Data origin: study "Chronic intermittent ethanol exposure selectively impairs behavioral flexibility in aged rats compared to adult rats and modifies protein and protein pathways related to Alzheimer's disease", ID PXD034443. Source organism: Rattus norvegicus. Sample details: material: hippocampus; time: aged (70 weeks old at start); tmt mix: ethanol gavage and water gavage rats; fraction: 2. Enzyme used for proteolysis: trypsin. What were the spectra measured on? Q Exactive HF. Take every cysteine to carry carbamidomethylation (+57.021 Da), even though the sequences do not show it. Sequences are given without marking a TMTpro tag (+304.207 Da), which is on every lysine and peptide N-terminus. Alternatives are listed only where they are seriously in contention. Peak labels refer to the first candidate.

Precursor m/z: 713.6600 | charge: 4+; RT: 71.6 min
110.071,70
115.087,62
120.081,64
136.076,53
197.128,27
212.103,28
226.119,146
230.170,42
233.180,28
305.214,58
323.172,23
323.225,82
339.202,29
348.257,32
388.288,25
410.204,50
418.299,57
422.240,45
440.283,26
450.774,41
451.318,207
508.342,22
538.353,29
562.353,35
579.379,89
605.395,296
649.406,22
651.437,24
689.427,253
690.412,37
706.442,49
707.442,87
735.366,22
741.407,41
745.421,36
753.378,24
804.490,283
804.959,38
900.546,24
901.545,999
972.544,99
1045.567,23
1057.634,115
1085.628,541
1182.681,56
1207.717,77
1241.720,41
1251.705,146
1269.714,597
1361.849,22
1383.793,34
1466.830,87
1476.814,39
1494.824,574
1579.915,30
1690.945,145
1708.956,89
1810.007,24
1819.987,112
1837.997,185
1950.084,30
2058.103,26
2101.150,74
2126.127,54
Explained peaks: y1 451.318, y2 579.379, y3 707.442, y4 804.490, y5 901.545, b3 689.427, b6 972.544, b7 1085.628, b8 1182.681, b9 1269.714, b11 1494.824, b13 1708.956, b14 1837.997, y2-NH3 562.353, y3-NH3 690.412, b9-H2O 1251.705, b11-H2O 1476.814, b13-H2O 1690.945, b14-H2O 1819.987, a7 1057.634, a9 1241.720, a11 1466.830, a14 1810.007, internal-PQ 226.119, internal-PPQ 323.172, internal-PQL 339.202, internal-PSPQ 410.204, tag ion 305.214
Candidate sequences:
1) RLDPDAIPSPQLTELPPQQK (confidence 99%)
Matched intensity: 75%
Cleavages seen: 13 of 19
Measured neutral mass: 2850.611 Da